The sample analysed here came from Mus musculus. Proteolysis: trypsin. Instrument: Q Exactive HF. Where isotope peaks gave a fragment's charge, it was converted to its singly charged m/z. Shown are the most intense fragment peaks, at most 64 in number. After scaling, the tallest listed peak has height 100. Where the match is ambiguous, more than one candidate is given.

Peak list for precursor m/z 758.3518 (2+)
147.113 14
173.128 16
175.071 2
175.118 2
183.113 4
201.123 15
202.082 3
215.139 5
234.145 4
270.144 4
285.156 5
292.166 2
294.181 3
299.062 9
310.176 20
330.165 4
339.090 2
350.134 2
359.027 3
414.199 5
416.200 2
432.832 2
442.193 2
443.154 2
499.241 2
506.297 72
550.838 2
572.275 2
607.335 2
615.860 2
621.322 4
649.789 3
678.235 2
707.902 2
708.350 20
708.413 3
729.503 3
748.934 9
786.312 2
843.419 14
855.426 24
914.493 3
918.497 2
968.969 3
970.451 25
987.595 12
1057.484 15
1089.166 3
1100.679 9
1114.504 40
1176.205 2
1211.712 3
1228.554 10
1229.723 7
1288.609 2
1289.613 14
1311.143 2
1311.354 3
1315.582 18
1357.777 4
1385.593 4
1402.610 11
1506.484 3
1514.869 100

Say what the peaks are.
y1 +K 147.113, y2 +Y 310.176, y4 +PV 506.297, y5 +D 621.322, y6 +S 708.350, y7 +F 855.426, y8 +D 970.451, y9 +S 1057.484, y10 +G 1114.504, y11 +N 1228.554, y12 +S 1315.582, y13 +S 1402.610, b2 +IS 201.123, y2-H2O 292.166, y13-NH3 1385.593, b2-H2O 183.113, b3-H2O 270.144, b5-NH3 442.193, a2 173.128, SS internal 175.071, SN internal 202.082, SDF internal 350.134

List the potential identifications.
ISSNGSDFSDPVYK - confident

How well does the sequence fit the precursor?
The deviation from the calculated m/z of 758.3517 is +0.1 ppm.

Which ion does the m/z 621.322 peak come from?
That's y5 at m/z 621.322, in other words the last 5 residues (DPVYK), charge 1+.

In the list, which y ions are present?
y1, y2, y4, y5, y6, y7, y8, y9, y10, y11, y12 and y13.

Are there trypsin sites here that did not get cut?
The peptide contains none.